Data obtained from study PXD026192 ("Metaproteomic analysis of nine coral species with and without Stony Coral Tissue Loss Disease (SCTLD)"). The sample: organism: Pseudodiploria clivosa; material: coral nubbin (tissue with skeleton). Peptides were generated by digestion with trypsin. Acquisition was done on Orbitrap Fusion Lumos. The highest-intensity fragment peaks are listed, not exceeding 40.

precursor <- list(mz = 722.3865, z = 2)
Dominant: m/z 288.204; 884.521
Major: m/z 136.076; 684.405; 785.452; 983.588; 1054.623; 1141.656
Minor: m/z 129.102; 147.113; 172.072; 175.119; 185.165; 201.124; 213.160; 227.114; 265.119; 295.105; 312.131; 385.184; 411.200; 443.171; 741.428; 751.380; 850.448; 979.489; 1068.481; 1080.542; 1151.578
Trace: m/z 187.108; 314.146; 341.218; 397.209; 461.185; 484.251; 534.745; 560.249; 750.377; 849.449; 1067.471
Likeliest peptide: GGGMSAVVTPIADIR (very high, 99%)
Formula: C61H106N18O20S
Bonds covered: 9 of 14
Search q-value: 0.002
Measured neutral mass: 1442.758 Da
Order not fixed by the main ion series: P10-D13
Peak annotations: 172.072 = b3; 175.119 = y1; 201.124 = VT internal; 288.204 = y2; 397.209 = PIAD internal; 443.171 = b6-18; 461.185 = b6; 560.249 = b7; 684.405 = y6; 785.452 = y7; 884.521 = y8; 983.588 = y9; 1054.623 = y10; 1141.656 = y11